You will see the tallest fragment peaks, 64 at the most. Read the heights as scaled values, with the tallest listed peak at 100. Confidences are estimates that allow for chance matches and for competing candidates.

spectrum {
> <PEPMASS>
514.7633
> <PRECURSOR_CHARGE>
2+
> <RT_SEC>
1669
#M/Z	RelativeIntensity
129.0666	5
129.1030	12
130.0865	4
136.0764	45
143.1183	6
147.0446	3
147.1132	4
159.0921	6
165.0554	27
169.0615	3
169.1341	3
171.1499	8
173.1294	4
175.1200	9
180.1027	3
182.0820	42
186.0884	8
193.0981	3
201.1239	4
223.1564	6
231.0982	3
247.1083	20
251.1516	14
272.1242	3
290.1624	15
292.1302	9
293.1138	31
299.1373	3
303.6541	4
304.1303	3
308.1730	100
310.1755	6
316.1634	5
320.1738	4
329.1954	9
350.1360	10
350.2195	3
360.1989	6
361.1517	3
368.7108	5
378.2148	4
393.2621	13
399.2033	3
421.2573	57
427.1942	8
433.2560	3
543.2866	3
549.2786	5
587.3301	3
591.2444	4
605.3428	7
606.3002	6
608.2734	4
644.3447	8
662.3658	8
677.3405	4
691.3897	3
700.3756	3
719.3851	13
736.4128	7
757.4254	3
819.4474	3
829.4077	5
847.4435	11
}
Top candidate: AVHLPSGGQY
Conf.: 0.99
Elemental formula: C46H69N13O14
Calculated mass: 1027.5087 Da
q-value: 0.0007
Source protein: Gamma-crystallin S (CRYGS, P22914)
Residues: 85-94
Species: Homo sapiens
Precursor neutral mass: 1027.512 Da
Specificity: one end was not made by the enzyme
Fragment annotation: 182.0820 = y1, 608.2734 = y6, 308.1730 = b3, 421.2573 = b4, 605.3428 = b6, 662.3658 = b7, 719.3851 = b8, 360.1989 = b8++, 847.4435 = b9, 292.1302 = y2-H2O, 293.1138 = y2-NH3, 350.1360 = y3-NH3, 591.2444 = y6-NH3, 290.1624 = b3-H2O, 587.3301 = b6-H2O, 143.1183 = a2, 393.2621 = a4, 691.3897 = a8, 819.4474 = a9, 186.0884 = int GQ, 223.1564 = int HL-CO, 251.1516 = int HL, 299.1373 = int PSGG, 350.2195 = int VHL, 427.1942 = int PSGGQ, 136.0764 = imm. Y

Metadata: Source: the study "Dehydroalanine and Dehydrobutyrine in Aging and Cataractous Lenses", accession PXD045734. The sample derives from Homo sapiens. The sample: material: lens fiber cells; extract: urea-insoluble fraction. Proteolysis was carried out with trypsin. Recorded with HCD fragmentation (instrument: Q Exactive).